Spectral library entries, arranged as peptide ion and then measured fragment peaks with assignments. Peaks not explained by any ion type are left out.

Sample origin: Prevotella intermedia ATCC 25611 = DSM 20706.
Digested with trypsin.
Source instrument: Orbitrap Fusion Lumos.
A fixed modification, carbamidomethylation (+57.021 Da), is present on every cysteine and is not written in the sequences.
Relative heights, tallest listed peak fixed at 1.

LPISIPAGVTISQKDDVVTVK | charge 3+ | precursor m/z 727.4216
129.102:0.03 y1-H2O
130.086:0.02 y1-NH3
141.102:0.01 int(PA-CO)
147.113:0.06 y1
169.097:0.02 int(PA)
173.128:0.04 int(IS-CO)
183.149:0.30 a2
201.123:0.03 int(IS)
211.144:0.26 b2
226.118:0.04 int(PAG)
246.181:0.04 y2
280.165:0.09 int(PIS-H2O)
298.176:0.13 int(PIS)
324.228:0.04 b3
325.187:0.08 int(PAGV)
347.229:0.09 y3
383.265:0.05 a4
393.250:0.23 b4-H2O
411.260:0.13 b4
426.235:0.05 int(PAGVT)
446.297:0.03 y4
496.349:0.05 a5
506.333:0.08 b5-H2O
524.343:0.04 b5
539.318:0.04 int(PAGVTI)
545.365:0.04 y5
559.805:0.02 y10 2+
660.393:0.02 y6
666.872:0.03 y12 2+
689.728:0.07 y20 3+
716.404:0.01 y13 2+
736.401:0.01 y14-NH3 2+
744.916:0.07 y14 2+
749.455:0.01 b8
757.408:0.01 y7-H2O
775.419:0.06 y7
780.435:0.05 y15 2+
819.956:0.06 y16-H2O 2+
820.455:0.07 y16-NH3 2+
828.961:1.00 y16 2+
848.524:0.01 b9
885.501:0.08 y17 2+
903.512:0.05 y8
920.012:0.01 y18-H2O 2+
929.019:0.20 y18 2+
931.558:0.01 b10-H2O
985.560:0.09 y19 2+
1014.545:0.01 y9-NH3
1031.571:0.04 y9
1034.085:0.01 y20 2+
1034.587:0.02 y20 2+ M+1
1118.602:0.16 y10
1231.687:0.06 y11
1332.734:0.13 y12
1431.805:0.01 y13
1488.822:0.02 y14
1559.859:0.01 y15
1656.910:0.04 y16
Reliability: very high, 99%